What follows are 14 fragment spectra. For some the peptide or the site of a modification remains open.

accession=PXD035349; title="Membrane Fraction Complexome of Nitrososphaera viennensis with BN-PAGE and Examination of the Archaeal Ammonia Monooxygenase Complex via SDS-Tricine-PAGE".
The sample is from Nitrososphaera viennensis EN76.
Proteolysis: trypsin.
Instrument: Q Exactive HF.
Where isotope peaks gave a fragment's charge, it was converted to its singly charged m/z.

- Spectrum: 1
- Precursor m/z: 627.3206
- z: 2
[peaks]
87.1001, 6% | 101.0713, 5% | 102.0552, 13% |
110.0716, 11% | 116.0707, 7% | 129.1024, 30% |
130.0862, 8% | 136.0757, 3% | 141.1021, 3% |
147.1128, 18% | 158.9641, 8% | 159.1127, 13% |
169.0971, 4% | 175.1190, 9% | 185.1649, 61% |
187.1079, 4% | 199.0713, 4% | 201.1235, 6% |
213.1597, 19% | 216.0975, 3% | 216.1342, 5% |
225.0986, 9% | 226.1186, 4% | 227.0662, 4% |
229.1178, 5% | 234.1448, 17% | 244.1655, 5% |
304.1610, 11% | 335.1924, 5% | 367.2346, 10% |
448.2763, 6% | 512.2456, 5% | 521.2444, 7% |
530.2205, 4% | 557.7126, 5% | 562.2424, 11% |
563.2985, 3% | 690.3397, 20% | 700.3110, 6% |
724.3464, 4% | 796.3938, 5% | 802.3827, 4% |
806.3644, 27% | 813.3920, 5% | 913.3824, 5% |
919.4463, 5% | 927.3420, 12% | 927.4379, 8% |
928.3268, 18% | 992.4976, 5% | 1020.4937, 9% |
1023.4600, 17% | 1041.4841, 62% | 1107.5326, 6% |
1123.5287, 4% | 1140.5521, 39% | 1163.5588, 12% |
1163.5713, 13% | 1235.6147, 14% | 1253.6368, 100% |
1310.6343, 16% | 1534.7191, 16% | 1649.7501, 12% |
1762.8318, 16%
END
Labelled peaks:
ion	m/z
y1	147.1128
y2	234.1448
y3	335.1924
y4	448.2763
y5	563.2985
y6	700.3110
y7	813.3920
y8	927.4379
y9	1041.4841
y9(2+)	521.2444
y10	1140.5521
b2	213.1597
b7	806.3644
b8	919.4463
b9	1020.4937
b10	1107.5326
y1-H2O	129.1024
y1-NH3	130.0862
y2-H2O	216.1342
y10-NH3	1123.5287
a2	185.1649
a9	992.4976
precursor	1253.6368
DL-CO internal	201.1235
DL internal	229.1178
Hits: {"IVNNLDDLTSK plus a sodium ion in place of a proton (+21.982 Da), site not determined": "fairly confident, 90%"}

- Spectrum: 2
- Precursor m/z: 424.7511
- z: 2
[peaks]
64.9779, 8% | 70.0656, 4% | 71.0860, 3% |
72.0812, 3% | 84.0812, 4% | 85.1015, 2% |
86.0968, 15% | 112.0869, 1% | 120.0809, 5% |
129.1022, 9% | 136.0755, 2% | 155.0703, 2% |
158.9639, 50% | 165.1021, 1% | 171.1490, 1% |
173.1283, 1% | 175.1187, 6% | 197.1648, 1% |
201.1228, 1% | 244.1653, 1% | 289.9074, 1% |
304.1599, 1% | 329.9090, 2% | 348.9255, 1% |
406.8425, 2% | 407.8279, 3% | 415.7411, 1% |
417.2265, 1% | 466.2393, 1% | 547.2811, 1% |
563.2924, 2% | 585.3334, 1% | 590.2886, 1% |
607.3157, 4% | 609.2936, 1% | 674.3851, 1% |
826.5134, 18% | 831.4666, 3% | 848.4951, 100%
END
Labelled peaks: -
Hits: no confident match

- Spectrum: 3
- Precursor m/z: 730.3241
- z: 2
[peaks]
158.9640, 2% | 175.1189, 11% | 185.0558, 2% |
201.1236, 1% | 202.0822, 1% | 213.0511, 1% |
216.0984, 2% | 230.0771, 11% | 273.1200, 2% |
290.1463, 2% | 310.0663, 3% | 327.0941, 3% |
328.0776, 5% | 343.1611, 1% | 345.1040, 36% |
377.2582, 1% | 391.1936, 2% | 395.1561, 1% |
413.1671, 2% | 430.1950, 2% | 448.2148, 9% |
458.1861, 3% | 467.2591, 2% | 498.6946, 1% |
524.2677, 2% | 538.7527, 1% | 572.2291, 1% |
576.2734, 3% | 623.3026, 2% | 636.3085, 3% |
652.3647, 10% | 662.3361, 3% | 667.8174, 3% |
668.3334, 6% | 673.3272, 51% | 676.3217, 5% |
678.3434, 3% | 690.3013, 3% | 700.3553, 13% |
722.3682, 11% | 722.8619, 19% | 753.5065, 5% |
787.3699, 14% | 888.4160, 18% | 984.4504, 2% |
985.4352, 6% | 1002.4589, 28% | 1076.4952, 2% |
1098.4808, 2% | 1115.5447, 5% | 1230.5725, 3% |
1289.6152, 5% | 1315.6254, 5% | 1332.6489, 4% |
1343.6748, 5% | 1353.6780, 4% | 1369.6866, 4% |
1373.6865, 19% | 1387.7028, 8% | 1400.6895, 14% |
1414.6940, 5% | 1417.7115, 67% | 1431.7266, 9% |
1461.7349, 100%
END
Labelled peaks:
ion	m/z
y1	175.1189
y2	290.1463
y3	391.1936
y4	448.2148
y5	576.2734
y6	673.3272
y7	787.3699
y8	888.4160
y9	1002.4589
y10	1115.5447
y11	1230.5725
b2	230.0771
b3	345.1040
b4	458.1861
b5	572.2291
y2-NH3	273.1200
y9-H2O	984.4504
y9-NH3	985.4352
b2-NH3	213.0511
b3-H2O	327.0941
b3-NH3	328.0776
a2	202.0822
a4	430.1950
NDL internal	343.1611
Hits: {"DNDLNTNPQGTDR": "confident, 99%"}
Chemical formula: C56H90N20O26
Calculated mass: 1458.6335 Da
Precursor error: +0.1 ppm
Taxon: Nitrososphaera viennensis

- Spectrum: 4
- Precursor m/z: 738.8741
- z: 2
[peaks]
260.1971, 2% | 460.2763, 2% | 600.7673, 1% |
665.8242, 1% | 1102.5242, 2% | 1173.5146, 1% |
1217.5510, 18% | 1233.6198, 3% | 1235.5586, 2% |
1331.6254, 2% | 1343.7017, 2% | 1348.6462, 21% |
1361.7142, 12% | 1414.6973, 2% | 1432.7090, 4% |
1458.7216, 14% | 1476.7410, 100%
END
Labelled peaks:
ion	m/z
y2	260.1971
y11	1361.7142
b10	1217.5510
b11(2+)	665.8242
y11-H2O	1343.7017
b10-NH3(2+)	600.7673
precursor	1476.7410
Hits: {"DSLREQHTLDIK + a sodium ion in place of a proton (+21.982 Da) (site open)": "tentative, 40%", "something else": "tentative, 60%"}

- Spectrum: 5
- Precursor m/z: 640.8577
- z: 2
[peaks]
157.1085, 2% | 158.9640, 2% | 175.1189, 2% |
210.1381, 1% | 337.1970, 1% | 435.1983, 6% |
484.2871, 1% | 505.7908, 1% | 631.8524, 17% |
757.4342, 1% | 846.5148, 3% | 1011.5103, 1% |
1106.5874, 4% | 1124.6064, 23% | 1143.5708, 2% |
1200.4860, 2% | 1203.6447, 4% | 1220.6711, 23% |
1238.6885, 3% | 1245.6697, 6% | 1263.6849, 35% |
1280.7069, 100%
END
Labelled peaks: -
Hits: no reliable match

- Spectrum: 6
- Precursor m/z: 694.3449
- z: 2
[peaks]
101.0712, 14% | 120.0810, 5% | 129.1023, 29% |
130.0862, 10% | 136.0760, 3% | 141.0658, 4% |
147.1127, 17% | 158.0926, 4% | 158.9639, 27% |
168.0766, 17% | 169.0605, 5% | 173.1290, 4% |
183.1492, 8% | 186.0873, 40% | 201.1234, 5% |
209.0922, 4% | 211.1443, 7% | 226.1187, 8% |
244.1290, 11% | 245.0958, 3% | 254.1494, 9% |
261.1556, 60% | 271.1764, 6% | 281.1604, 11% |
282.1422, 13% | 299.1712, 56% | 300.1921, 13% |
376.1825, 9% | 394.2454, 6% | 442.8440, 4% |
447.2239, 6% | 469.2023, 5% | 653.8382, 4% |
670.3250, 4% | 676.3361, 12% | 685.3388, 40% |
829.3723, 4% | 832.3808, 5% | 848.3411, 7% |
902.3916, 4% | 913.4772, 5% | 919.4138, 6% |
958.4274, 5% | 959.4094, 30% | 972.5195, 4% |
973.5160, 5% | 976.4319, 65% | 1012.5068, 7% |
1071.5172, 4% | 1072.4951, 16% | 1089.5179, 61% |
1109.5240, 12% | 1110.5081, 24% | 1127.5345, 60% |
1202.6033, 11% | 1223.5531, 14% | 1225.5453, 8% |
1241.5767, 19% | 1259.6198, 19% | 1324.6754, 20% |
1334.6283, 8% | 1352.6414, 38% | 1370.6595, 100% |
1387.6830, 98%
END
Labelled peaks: -
Hits: unassigned

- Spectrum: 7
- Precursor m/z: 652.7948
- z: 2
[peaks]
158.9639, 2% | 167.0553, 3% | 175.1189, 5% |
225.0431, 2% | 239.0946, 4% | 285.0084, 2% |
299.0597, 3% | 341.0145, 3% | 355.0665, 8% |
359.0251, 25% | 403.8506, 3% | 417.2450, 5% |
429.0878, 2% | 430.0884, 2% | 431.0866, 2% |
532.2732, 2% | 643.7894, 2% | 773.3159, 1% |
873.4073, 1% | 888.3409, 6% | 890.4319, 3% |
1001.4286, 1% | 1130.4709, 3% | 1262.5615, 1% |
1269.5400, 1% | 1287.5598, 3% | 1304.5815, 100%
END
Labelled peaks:
ion	m/z
y1	175.1189
y3	417.2450
y4	532.2732
y7	890.4319
b9	773.3159
b10	888.3409
b11	1001.4286
b12	1130.4709
y7-NH3	873.4073
precursor-H2O(2+)	643.7894
precursor	1304.5815
Hits: {"GGGGGESRDDIER": "fairly confident, 90%"}
Chemical formula: C49H81N19O23
Calculated mass: 1303.5753 Da
Precursor error: -0.2 ppm
Taxon: Nitrososphaera viennensis

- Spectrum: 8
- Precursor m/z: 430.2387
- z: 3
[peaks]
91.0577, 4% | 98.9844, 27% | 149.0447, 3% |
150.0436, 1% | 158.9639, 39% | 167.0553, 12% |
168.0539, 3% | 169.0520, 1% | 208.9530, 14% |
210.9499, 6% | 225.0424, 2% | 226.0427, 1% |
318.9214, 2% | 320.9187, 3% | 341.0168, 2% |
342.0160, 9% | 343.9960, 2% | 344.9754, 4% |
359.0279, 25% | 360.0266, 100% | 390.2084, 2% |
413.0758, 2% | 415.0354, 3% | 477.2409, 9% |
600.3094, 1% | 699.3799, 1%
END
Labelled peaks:
ion	m/z
y3	390.2084
y4	477.2409
b7	699.3799
Hits: {"VPW(+3.99)LAGAISSQR": "doubtful, 35%", "something else": "leaning, 65%"}

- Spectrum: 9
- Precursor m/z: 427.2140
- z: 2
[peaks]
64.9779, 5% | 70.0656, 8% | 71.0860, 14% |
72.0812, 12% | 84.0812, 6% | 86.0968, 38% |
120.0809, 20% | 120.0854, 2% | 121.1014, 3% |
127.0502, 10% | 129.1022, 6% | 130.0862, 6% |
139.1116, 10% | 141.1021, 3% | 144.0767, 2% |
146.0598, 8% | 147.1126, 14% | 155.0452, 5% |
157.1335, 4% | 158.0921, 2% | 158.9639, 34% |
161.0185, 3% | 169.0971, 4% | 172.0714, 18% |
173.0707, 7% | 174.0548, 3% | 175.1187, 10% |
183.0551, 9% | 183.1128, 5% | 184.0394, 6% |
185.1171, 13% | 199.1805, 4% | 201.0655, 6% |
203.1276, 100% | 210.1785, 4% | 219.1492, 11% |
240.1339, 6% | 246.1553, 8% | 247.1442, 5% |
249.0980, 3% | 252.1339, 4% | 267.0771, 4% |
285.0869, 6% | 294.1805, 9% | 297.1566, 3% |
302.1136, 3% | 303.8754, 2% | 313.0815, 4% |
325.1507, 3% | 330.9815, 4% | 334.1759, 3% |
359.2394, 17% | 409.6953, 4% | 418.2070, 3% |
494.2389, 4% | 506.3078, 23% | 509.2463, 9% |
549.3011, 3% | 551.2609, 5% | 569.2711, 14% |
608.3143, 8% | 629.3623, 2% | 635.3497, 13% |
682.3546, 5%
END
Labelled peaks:
ion	m/z
y1	147.1126
y2	294.1805
y4	569.2711
y5	682.3546
b2	172.0714
y1-H2O	129.1022
y1-NH3	130.0862
y3-H2O	494.2389
y4-H2O	551.2609
b2-NH3	155.0452
b4-NH3	325.1507
a2	144.0767
precursor-H2O(2+)	418.2070
imm K-NH3	84.0812
imm L/I	86.0968
imm F	120.0809
Hits: {"GNLGW(+31.99)FK": "fairly confident, 90%"}
Chemical formula: C40H56N10O11
Calculated mass: 852.4130 Da
Precursor error: +0.5 ppm
Taxon: Nitrososphaera viennensis

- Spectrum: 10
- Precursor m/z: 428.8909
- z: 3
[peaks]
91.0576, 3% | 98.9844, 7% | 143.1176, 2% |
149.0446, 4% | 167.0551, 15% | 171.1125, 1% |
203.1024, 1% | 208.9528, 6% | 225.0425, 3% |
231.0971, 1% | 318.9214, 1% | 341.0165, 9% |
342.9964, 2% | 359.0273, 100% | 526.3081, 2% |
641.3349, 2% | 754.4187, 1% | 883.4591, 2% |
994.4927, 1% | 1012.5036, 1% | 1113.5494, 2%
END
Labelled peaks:
ion	m/z
y4	526.3081
y5	641.3349
y6	754.4187
y7	883.4591
y8	1012.5036
y9	1113.5494
b2	171.1125
y8-H2O	994.4927
a2	143.1176
Hits: {"VATEEIDHLTR at M+1": "fairly confident, 90%"}
Chemical formula: C54H90N16O20
Calculated mass: 1282.6517 Da
Taxon: Nitrososphaera viennensis

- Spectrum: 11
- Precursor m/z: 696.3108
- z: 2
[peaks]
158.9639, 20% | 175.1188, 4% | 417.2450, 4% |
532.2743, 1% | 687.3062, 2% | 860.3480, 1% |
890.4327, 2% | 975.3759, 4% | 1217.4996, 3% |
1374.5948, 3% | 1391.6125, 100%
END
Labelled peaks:
ion	m/z
y1	175.1188
y3	417.2450
y4	532.2743
y7	890.4327
b10	860.3480
b11	975.3759
b13	1217.4996
precursor-H2O(2+)	687.3062
precursor	1391.6125
Hits: {"SGGGGGESRDDIER": "fairly confident, 90%"}
Chemical formula: C52H86N20O25
Calculated mass: 1390.6073 Da
Precursor error: -0.2 ppm
Taxon: Nitrososphaera viennensis

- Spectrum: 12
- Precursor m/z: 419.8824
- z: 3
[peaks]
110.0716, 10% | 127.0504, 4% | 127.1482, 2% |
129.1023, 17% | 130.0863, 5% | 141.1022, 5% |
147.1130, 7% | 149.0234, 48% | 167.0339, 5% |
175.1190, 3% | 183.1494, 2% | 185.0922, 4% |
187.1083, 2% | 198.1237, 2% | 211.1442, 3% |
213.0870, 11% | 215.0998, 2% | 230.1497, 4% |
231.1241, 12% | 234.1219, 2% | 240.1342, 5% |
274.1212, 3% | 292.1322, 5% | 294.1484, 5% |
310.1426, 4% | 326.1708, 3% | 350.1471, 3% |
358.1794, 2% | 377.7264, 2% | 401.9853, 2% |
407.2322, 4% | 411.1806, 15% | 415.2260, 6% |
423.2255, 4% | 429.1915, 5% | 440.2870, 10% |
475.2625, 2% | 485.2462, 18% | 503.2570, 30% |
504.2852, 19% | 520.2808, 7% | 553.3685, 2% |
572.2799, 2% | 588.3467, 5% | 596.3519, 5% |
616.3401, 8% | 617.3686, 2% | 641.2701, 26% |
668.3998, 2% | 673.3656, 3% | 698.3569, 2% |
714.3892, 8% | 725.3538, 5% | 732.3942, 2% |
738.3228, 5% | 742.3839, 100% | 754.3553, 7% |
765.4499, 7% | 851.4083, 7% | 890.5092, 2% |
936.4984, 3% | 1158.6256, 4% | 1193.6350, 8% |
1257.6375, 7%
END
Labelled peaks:
ion	m/z
y1	147.1130
y2	294.1484
y3	407.2322
y4	504.2852
y5	617.3686
y6	732.3942
y7(2+)	415.2260
b2	292.1322
b3	429.1915
b3(2+)	215.0998
b5	641.2701
b6	754.3553
b7	851.4083
y1-H2O	129.1023
y1-NH3	130.0863
y2-CH4SO	230.1497
y4-CH4SO	440.2870
y5-CH4SO	553.3685
y6-CH4SO	668.3998
y6-H2O	714.3892
y7-CH4SO	765.4499
b2-H2O	274.1212
b3-H2O	411.1806
precursor	1257.6375
PDL internal	326.1708
HPD internal	350.1471
PLM(+15.99) internal	358.1794
PDLP internal	423.2255
imm H	110.0716
Hits: {"M(+31.99)KHPDLPLM(+15.99)K": "fairly confident, 90%"}
Chemical formula: C54H92N14O16S2
Calculated mass: 1256.6257 Da
Precursor error: -0.3 ppm

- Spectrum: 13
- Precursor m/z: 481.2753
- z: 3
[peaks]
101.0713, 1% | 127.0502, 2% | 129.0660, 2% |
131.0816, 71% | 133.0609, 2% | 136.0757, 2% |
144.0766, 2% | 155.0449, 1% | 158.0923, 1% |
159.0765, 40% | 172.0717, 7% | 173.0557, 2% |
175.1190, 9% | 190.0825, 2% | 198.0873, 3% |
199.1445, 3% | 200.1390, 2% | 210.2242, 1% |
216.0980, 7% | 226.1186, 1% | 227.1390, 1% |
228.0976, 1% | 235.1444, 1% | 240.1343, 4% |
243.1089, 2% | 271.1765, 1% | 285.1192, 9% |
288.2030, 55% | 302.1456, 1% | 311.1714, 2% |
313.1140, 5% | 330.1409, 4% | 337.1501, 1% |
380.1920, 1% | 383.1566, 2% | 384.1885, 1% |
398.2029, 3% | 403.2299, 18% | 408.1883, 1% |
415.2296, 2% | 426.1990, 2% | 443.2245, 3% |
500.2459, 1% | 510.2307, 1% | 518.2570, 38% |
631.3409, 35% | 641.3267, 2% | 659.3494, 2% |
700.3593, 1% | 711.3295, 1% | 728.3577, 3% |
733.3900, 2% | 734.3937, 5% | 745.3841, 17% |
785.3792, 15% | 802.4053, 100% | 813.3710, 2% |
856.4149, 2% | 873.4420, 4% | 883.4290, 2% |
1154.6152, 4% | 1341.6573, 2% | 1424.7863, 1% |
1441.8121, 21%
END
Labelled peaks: -
Hits: none found

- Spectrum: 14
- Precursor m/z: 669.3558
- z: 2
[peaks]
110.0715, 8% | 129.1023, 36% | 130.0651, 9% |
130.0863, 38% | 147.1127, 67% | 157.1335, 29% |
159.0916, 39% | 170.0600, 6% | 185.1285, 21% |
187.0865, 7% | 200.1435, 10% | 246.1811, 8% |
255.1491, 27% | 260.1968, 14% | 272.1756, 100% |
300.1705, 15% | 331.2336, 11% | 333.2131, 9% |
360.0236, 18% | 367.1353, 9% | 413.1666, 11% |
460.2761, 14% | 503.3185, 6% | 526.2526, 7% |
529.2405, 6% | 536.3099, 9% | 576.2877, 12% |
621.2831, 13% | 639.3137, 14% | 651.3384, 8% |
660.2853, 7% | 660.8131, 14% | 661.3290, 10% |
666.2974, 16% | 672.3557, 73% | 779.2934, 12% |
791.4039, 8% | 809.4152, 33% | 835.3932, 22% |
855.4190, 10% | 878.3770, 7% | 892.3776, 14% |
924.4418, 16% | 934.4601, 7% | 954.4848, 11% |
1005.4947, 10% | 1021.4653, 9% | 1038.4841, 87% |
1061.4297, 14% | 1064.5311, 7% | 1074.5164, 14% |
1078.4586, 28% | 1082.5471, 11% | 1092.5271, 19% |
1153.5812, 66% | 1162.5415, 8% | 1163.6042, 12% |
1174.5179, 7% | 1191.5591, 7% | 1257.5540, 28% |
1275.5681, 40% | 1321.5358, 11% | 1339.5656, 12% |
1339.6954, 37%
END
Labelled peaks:
ion	m/z
y1	147.1127
y2	246.1811
y3	333.2131
y5	503.3185
y8	855.4190
y9	954.4848
y10	1082.5471
y11	1153.5812
b2	185.1285
b8	835.3932
b9	934.4601
b10	1005.4947
b11	1092.5271
y1-H2O	129.1023
y1-NH3	130.0863
y10-H2O	1064.5311
b11-H2O	1074.5164
a2	157.1335
Hits: {"AIAQVQSDVASVK and a sodium ion in place of a proton (+21.982 Da), position not fixed by the fragments": "fairly confident, 90%"}
Taxon: Nitrososphaera viennensis